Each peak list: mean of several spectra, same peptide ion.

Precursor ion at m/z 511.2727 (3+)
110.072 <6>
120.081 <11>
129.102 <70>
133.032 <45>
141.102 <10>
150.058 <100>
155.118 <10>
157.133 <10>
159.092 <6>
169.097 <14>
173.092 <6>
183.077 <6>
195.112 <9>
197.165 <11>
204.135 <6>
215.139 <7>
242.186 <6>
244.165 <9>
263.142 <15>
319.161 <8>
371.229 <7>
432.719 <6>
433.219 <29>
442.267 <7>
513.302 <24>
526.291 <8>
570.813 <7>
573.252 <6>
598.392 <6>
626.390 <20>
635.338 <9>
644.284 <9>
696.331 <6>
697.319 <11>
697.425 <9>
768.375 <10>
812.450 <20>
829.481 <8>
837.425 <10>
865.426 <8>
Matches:
- KIEAALADKEAELM (prob. 0.99)
Mods: none
Formula: C66H114N16O23S
Monoisotopic mass: 1530.7963 Da
Intensity explained: 41%
Bonds covered: 10 of 13
Protein match: Ribosome-recycling factor (frr, P0A805)
Residues: 170-183
Species: Escherichia coli
Stretches of unproven order: K1-I2, K9-A11
Peaks accounted for: 150.058 -> y_1 | 242.186 -> b_2 | 263.142 -> y_2 | 371.229 -> b_3 | 442.267 -> b_4 | 513.302 -> b_5 | 526.291 -> b_10-H2O++ | 570.813 -> b_11++ | 598.392 -> a_6 | 626.390 -> b_6 | 635.338 -> b_12++ | 697.425 -> b_7 | 812.450 -> b_8

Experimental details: This sample is of Escherichia coli origin. Precursor fragmentation: HCD.